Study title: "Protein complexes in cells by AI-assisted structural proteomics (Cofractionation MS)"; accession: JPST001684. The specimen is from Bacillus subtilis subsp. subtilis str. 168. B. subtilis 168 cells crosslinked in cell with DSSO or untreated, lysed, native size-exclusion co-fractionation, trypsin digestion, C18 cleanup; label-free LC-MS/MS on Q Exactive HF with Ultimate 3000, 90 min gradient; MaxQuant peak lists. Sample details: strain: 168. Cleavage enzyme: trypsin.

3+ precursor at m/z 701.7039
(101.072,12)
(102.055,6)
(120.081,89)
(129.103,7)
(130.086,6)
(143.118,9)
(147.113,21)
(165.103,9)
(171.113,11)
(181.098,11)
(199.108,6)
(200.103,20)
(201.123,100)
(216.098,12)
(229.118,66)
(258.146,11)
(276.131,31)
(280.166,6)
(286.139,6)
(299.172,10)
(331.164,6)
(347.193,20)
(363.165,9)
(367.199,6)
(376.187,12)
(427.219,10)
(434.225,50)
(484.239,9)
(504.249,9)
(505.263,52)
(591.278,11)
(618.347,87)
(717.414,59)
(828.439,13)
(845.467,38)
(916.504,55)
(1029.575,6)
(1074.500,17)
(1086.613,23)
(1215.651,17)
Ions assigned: 147.113 -> y1 +K, 347.193 -> y3 +AE, 434.225 -> y4 +S, 505.263 -> y5 +A, 618.347 -> y6 +I, 717.414 -> y7 +V, 845.467 -> y8 +Q, 916.504 -> y9 +A, 1086.613 -> y11 +GL, 1215.651 -> y12 +E, 229.118 -> b2 +DL, 376.187 -> b3 +F, 504.249 -> b4 +Q, 591.278 -> b5 +S, 1074.500 -> b10, 129.103 -> y1-18, 130.086 -> y1-17, 258.146 -> y2-18, 828.439 -> y8-17, 201.123 -> a2, 143.118 -> internal GL-28, 171.113 -> internal GL, 181.098 -> internal PT-18, 199.108 -> internal PT, 200.103 -> internal AQ, 216.098 -> internal QS, 286.139 -> internal SPT, 299.172 -> internal AQV, 363.165 -> internal FQS, 427.219 -> internal PTVE, 484.239 -> internal PTVEG, 101.072 -> imm. Q, 102.055 -> imm. E, 120.081 -> imm. F
Hits: {"DLFQSPTVEGLAQVIASAEK": "99%"}
Mods: none; Share of listed intensity explained: 93%; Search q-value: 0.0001